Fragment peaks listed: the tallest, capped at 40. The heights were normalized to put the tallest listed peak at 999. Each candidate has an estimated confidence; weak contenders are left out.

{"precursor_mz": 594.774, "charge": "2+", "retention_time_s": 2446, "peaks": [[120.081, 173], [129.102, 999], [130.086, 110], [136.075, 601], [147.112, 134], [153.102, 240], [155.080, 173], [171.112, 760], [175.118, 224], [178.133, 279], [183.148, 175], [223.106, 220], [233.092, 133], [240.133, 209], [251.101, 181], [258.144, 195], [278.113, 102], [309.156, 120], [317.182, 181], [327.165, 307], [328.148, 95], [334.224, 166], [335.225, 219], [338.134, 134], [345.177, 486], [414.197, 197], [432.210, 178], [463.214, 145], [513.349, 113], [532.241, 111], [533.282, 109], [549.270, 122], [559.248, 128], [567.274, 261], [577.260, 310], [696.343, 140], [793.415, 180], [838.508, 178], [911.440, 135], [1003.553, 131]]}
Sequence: YNSQYLNMR (very likely)
Modified residues: none; Backbone bonds with an ion: 4 of 8; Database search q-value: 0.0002; Residues whose order the peaks leave open: Y1-N2, S3-Q4, L6-M8
Assigned peaks: 136.075 = Y immonium; 175.118 = y1; 278.113 = b2; 533.282 = y4; 696.343 = y5; 911.440 = y7

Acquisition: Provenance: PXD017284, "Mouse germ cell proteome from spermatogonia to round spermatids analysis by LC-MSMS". Organism: Mus musculus. Recorded for this sample: material: male germ cells; fraction: fraction 4. Proteins were proteolysed with trypsin. The spectra come from Q Exactive HF, and fragmentation was by HCD.